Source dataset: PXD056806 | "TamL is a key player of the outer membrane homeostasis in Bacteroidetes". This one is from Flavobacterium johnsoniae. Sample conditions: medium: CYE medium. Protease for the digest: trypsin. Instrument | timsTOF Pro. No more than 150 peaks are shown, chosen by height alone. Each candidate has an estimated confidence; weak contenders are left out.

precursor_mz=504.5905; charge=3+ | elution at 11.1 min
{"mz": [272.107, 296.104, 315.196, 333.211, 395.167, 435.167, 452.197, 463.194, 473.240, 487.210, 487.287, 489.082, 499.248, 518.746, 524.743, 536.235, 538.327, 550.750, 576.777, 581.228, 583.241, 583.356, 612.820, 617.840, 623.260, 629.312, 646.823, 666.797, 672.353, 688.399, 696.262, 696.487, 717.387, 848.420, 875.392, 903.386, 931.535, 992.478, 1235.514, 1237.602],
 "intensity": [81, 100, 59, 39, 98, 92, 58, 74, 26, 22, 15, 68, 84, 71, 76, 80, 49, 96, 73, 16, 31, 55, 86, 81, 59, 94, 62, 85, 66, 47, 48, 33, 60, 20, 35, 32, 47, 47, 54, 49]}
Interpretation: KC[+57.0215]YEDKNLQVSK
Confidence: good
Alternative assignments: none
Modifications: carbamidomethylation on C2
Mass error: +3.1 ppm
Backbone bonds with an ion: 5 of 11
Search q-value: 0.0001
Protein's organism: Flavobacterium johnsoniae
Residues whose order the peaks leave open: K1-Y3, N7-Q9, V10-K12
Interpreted peaks: 333.211 (y3+), 688.399 (y6+), 931.535 (y8+), 452.197 (b3+), 581.228 (b4+), 696.262 (b5+), 315.196 (y3-H2O+), 272.107 (b2-NH3+), 435.167 (b3-NH3+)